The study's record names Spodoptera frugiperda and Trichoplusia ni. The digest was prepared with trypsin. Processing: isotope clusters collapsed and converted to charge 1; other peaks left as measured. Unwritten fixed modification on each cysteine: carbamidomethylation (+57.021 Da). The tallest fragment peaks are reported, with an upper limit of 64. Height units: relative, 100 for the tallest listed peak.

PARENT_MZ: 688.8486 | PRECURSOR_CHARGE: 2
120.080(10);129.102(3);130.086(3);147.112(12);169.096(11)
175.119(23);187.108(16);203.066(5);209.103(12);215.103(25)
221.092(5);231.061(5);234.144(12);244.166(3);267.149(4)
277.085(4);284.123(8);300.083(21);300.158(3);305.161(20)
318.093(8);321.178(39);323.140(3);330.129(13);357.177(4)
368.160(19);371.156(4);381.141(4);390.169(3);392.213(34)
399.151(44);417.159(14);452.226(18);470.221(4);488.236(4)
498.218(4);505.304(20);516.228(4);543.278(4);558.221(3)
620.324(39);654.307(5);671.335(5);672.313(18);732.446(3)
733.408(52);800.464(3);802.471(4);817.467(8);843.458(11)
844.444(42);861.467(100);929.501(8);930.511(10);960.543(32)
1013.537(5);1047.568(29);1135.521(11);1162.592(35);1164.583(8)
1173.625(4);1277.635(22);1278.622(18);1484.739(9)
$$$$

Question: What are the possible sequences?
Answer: VN[Deamidated]DSVQLDIASSK (confident, 99%)

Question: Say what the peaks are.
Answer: 147.112 is y1, 234.144 is y2, 321.178 is y3, 392.213 is y4, 620.324 is y6, 733.408 is y7, 861.467 is y8, 960.543 is y9, 1047.568 is y10, 1162.592 is y11, 215.103 is b2, 330.129 is b3, 417.159 is b4, 516.228 is b5, 129.102 is y1-H2O, 130.086 is y1-NH3, 843.458 is y8-H2O, 844.444 is y8-NH3, 399.151 is b4-H2O, 498.218 is b5-H2O, 187.108 is a2, 488.236 is a5, 203.066 is internal DS, 231.061 is internal N[Deamidated]D, 300.083 is internal N[Deamidated]DS-H2O, 318.093 is internal N[Deamidated]DS, 357.177 is internal QLD

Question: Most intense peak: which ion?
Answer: m/z 861.467 is assigned as y8, that is, the last 8 residues (QLDIASSK), charge 1+.